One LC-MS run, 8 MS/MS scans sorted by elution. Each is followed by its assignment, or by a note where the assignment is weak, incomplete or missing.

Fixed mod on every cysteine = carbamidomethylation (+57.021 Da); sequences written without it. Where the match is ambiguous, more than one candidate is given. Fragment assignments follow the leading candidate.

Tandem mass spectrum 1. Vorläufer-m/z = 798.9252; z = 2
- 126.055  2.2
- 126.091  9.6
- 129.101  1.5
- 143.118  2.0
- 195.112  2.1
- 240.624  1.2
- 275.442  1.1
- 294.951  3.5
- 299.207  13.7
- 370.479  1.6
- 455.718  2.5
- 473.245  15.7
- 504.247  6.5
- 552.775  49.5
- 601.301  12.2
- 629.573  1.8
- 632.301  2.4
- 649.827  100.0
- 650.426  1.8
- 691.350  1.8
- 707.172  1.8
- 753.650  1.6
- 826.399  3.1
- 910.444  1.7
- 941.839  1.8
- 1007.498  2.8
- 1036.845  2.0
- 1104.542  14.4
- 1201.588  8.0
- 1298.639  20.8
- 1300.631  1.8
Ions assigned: 473.245 (y5), 910.444 (y9), 455.718 (y9++), 1007.498 (y10), 504.247 (y10++), 1104.542 (y11), 552.775 (y11++), 1201.588 (y12), 601.301 (y12++), 1298.639 (y13), 649.827 (y13++), 299.207 (b2), 143.118 (a1), 195.112 (internal-PP), 632.301 (internal-PPPPQD)
Candidates, best first:
1. [Acetyl]-KKPPPPPPQDGPGSR: 80%
2. KK[Acetyl]PPPPPPQDGPGSR: 5%
3. other: 15%

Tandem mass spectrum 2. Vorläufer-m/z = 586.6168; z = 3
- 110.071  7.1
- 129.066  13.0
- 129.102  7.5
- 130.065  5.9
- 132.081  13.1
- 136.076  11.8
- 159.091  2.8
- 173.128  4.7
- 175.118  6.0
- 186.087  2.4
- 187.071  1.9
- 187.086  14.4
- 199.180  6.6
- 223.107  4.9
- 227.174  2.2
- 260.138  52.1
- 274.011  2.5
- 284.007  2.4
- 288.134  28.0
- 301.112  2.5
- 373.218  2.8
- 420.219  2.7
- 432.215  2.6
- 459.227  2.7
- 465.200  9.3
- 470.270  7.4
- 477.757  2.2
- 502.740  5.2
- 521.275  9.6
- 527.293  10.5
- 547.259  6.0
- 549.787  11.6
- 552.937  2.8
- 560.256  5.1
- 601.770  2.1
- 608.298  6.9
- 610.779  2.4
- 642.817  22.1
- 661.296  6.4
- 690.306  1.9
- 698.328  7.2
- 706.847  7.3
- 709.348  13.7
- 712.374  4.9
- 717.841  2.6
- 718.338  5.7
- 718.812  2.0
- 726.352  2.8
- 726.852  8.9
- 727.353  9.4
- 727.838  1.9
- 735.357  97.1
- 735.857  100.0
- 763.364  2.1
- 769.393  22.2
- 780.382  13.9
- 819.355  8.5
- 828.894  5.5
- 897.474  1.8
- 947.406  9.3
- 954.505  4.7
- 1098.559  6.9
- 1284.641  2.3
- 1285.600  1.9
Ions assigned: 175.118 (y1), 373.218 (y3), 470.270 (y4), 527.293 (y5), 712.374 (y7), 769.393 (y8), 897.474 (y9), 954.505 (y10), 477.757 (y10++), 521.275 (y11++), 1098.559 (y12), 549.787 (y12++), 1284.641 (y14), 642.817 (y14++), 706.847 (y15++), 735.357 (y16++), 288.134 (b2), 698.328 (y15-NH3++), 726.352 (y16-H2O++), 726.852 (y16-NH3++), 260.138 (a2), 129.066 (internal-AG), 186.087 (internal-GQ), 187.071 (internal-DA), 301.112 (internal-GQD), 159.091 (imm. W), 727.353 (y16-NH3++ M+1), 735.857 (y16++ M+1)
Candidates, best first:
1. TWGQDAGSGKGGQGPPTR selected as M+1: 90%

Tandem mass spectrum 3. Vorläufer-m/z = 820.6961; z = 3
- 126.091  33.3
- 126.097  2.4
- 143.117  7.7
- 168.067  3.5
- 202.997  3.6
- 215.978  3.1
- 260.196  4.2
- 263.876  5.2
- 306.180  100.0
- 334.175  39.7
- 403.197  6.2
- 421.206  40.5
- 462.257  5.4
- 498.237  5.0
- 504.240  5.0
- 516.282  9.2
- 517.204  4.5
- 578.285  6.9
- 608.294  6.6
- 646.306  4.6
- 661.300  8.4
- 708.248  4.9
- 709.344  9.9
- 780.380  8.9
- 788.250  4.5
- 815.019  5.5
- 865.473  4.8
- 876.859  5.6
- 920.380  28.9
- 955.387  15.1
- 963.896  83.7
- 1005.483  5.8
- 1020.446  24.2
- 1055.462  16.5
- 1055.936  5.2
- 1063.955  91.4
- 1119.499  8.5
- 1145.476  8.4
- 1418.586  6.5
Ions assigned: 608.294 (y6), 709.344 (y7), 780.380 (y8), 1119.499 (y11), 661.300 (y13++), 876.859 (y17++), 920.380 (y18++), 963.896 (y19++), 1020.446 (y20++), 1063.955 (y21++), 1145.476 (y22++), 334.175 (b2), 421.206 (b3), 504.240 (y5-NH3), 955.387 (y19-NH3++), 403.197 (b3-H2O), 516.282 (b4-H2O), 1055.936 (b20-NH3++), 143.117 (a1), 306.180 (a2), 815.019 (precursor-NH3+++)
Candidates, best first:
1. [Acetyl]-KYSISSDNSDTTDSHATSTSASR: 70%
2. K[Acetyl]YSISSDNSDTTDSHATSTSASR: 30%

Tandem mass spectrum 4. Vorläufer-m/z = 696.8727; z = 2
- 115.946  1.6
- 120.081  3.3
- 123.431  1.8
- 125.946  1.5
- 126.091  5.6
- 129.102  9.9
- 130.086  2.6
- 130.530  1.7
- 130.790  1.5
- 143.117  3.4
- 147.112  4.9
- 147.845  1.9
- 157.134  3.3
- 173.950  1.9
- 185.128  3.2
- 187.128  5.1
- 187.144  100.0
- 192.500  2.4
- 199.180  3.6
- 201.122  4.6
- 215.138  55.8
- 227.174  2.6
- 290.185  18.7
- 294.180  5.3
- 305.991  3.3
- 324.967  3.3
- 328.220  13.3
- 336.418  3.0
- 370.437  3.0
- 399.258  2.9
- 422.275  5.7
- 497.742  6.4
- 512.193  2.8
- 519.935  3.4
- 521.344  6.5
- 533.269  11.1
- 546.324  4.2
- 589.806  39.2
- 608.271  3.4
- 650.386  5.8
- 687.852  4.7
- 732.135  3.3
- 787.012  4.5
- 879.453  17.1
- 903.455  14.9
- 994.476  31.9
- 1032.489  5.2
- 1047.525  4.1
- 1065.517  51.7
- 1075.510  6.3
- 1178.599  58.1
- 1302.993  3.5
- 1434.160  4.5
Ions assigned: 147.112 (y1), 294.180 (y2), 422.275 (y3), 521.344 (y4), 650.386 (y5), 879.453 (y7), 994.476 (y8), 497.742 (y8++), 1065.517 (y9), 533.269 (y9++), 1178.599 (y10), 589.806 (y10++), 215.138 (b2), 328.220 (b3), 399.258 (b4), 129.102 (y1-H2O), 130.086 (y1-NH3), 187.144 (a2), 157.134 (internal-LA-CO), 185.128 (internal-LA), 199.180 (internal-IL-CO), 227.174 (internal-IL), 120.081 (imm. F)
Candidates, best first:
1. TILADNDEVKFK: 99%

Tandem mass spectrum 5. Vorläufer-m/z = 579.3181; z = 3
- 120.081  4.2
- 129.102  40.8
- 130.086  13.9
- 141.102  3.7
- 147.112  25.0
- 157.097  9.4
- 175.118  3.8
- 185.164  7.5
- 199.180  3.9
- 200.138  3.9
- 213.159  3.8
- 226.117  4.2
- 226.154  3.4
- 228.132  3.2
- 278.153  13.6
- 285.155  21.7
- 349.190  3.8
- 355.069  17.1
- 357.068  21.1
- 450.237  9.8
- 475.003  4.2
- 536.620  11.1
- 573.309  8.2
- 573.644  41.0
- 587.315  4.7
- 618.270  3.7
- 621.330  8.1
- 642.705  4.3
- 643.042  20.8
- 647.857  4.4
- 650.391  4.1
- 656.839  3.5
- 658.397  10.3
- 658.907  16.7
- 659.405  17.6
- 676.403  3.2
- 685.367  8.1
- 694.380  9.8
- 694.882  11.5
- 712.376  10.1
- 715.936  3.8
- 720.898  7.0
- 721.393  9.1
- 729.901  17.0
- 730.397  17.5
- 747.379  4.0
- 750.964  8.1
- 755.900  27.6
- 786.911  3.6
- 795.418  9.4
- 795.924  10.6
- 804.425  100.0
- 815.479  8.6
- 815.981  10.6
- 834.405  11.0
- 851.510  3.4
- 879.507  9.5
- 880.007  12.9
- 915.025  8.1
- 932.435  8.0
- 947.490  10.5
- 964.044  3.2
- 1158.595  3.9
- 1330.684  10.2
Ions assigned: 147.112 (y1), 278.153 (y2), 349.190 (y3), 450.237 (y4), 676.403 (y6), 647.857 (y11++), 712.376 (y12++), 755.900 (y13++), 804.425 (y14++), 536.620 (y14+++), 226.154 (b2), 157.097 (b3++), 587.315 (b10++), 694.380 (b12++), 729.901 (b13++), 795.418 (b14++), 129.102 (y1-H2O), 130.086 (y1-NH3), 658.397 (y6-H2O), 747.379 (y13-NH3++), 720.898 (b13-H2O++), 786.911 (b14-NH3++), 573.309 (precursor-H2O+++), 573.644 (precursor-NH3+++), 120.081 (imm. F), 694.882 (b12++ M+1), 721.393 (b13-H2O++ M+1), 730.397 (b13++ M+1), 795.924 (b14++ M+1)
Candidates, best first:
1. KPSEVFRTDLITAMK: 99%

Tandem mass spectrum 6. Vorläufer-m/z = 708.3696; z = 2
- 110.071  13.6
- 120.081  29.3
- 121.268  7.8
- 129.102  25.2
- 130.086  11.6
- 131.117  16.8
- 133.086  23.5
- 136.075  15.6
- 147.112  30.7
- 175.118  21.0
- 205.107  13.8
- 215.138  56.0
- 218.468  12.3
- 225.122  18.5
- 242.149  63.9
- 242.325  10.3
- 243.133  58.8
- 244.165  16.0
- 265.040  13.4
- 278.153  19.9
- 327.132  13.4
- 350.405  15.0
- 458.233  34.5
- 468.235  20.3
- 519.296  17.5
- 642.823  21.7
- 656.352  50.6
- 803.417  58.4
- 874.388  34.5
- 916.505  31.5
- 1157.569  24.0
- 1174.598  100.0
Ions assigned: 147.112 (y1), 278.153 (y2), 519.296 (y4), 656.352 (y5), 803.417 (y6), 916.505 (y7), 1174.598 (y9), 242.149 (b2), 129.102 (y1-H2O), 130.086 (y1-NH3), 1157.569 (y9-NH3), 642.823 (y10-H2O++), 225.122 (b2-NH3), 215.138 (internal-Q[Deamidated]I-CO), 243.133 (internal-Q[Deamidated]I), 110.071 (imm. H), 120.081 (imm. F)
Candidates, best first:
1. LQEQ[Deamidated]IFHLQMK: 99%

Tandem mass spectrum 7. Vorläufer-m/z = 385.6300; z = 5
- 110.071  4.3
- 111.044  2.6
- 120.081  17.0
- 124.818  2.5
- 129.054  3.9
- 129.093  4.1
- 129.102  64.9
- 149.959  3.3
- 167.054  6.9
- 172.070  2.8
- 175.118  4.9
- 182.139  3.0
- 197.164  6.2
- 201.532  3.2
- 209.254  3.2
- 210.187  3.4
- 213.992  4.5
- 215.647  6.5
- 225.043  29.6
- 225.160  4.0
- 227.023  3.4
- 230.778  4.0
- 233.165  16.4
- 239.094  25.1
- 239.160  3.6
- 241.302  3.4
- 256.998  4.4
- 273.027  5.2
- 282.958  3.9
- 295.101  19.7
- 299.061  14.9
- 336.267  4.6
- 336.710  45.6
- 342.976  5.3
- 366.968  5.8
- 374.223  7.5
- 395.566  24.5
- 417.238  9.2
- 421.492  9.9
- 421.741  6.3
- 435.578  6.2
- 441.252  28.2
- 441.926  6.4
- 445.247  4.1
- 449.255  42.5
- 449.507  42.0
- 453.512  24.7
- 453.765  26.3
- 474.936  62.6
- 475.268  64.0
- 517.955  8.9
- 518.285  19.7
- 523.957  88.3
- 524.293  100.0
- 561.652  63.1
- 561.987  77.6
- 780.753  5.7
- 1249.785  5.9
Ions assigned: 175.118 (y1), 215.647 (y3++), 336.710 (y5++), 395.566 (y9+++), 441.252 (y10+++), 474.936 (y11+++), 523.957 (y12+++), 561.652 (y13+++), 225.160 (b2-NH3), 110.071 (imm. H), 120.081 (imm. F), 475.268 (y11+++ M+1), 524.293 (y12+++ M+1), 561.987 (y13+++ M+1)
Candidates, best first:
1. LKLFTHLRQDLERVR: 99%

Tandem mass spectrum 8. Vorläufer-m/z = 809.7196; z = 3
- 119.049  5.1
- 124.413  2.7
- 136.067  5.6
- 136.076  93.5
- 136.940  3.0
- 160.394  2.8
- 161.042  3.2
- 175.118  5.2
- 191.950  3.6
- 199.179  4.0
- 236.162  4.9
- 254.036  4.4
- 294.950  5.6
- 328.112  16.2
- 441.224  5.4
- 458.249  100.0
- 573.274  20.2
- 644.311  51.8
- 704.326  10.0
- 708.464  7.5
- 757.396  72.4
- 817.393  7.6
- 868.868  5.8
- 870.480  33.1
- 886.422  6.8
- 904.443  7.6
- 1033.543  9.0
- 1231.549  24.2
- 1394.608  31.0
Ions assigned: 175.118 (y1), 458.249 (y3), 573.274 (y4), 644.311 (y5), 757.396 (y6), 870.480 (y7), 1033.543 (y8), 704.326 (b6), 904.443 (b8), 1231.549 (b11), 1394.608 (b12), 441.224 (y3-NH3), 886.422 (b8-H2O), 328.112 (internal-PDD), 136.076 (imm. Y)
Candidates, best first:
1. IPDSYQLSPDDYYILADPWR: 99%

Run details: Taxonomy: Homo sapiens. Proteins were cut into peptides with trypsin. Fragmentation: HCD.